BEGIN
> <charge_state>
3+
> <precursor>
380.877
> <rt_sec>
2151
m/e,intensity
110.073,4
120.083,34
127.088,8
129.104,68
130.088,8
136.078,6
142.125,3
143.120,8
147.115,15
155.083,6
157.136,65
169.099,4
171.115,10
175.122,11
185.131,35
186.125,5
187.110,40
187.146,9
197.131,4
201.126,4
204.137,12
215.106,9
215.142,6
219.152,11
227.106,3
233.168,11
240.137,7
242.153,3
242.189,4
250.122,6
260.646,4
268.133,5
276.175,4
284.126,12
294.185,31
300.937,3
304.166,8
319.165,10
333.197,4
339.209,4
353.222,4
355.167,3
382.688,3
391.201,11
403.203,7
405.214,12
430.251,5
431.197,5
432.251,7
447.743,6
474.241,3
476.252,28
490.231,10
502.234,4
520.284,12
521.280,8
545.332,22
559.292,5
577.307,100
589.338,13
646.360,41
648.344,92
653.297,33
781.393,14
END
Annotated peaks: 120.083 = imm(F) | 136.078 = imm(Y) | 175.122 = y1 | 219.152 = a2 | 304.166 = y2 | 382.688 = y6-NH3^2 | 391.201 = y6^2 | 447.743 = y7^2 | 490.231 = y4 | 521.280 = y8^2 | 653.297 = y5 | 781.393 = y6
Candidate: VFLKYGEER - secure
Mods: none; Calculated monoisotopic mass: 1139.5975 Da; Share of listed intensity explained: 16%; Bond coverage: 7 of 8; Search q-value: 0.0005; Neutral mass: 1139.609 Da
Probably mixed in: LAGPEFK/2 at m/z 381.22, with 147.115 = y1 | 185.131 = b2 | 242.153 = b3 | 294.185 = y2 | 339.209 = b4 | 520.284 = y4 | 577.307 = y5 | 648.344 = y6

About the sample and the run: Recorded for this sample: material: bacterial cells; medium: meat simulation medium; time: exponential growth phase. For digestion, trypsin was used. Instrument: Q Exactive HF-X, HCD.